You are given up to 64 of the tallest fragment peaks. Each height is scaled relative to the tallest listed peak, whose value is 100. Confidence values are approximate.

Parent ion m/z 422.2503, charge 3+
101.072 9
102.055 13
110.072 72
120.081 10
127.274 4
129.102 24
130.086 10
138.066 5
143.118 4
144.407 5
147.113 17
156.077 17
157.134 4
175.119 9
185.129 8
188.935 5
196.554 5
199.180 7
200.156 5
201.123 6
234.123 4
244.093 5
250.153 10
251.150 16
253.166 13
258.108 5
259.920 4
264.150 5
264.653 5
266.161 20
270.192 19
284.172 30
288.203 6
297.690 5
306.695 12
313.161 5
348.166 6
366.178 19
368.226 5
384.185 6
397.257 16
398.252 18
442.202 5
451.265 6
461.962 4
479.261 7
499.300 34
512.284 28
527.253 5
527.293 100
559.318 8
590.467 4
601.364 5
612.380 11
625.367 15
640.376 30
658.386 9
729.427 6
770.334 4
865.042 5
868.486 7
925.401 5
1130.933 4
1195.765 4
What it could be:
* IRQELLDIHK 99%
Elemental formula: C56H97N17O16 | Error: -0.7 ppm | Explained intensity: 69% | Backbone bonds with an ion: 8 of 9 | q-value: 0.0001 | Source protein: L-glutamate gamma-semialdehyde dehydrogenase (ALDH4A1, A0A671VPN3) | Protein's organism: Sparus aurata | Observed mass: 1263.729 Da | Order not shown by the fragments: I1-R2
Labelled peaks:
y1	147.113
y2	284.172
y3	397.257
y4	512.284
y5	625.367
b2	270.192
b3	398.252
b4	527.293
b4^2+	264.150
b5	640.376
b7	868.486
y1-18	129.102
y1-17	130.086
y2-18	266.161
b2-17	253.166
b6-18^2+	368.226
a4	499.300
a5	612.380
int. IH	251.150
int. QE	258.108
int. DIH	366.178
int. LDIH	479.261
imm(Q)	101.072
imm(E)	102.055
imm(H)	110.072

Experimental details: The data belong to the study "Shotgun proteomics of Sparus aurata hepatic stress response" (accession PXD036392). The sample originates from Sparus aurata. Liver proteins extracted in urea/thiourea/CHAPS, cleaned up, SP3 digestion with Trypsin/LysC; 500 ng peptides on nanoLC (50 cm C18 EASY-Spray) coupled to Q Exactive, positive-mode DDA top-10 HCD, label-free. The sample: material: liver; trial: overcrowding; time: 54 days. Cleaved with trypsin. MS/MS acquired on Q Exactive.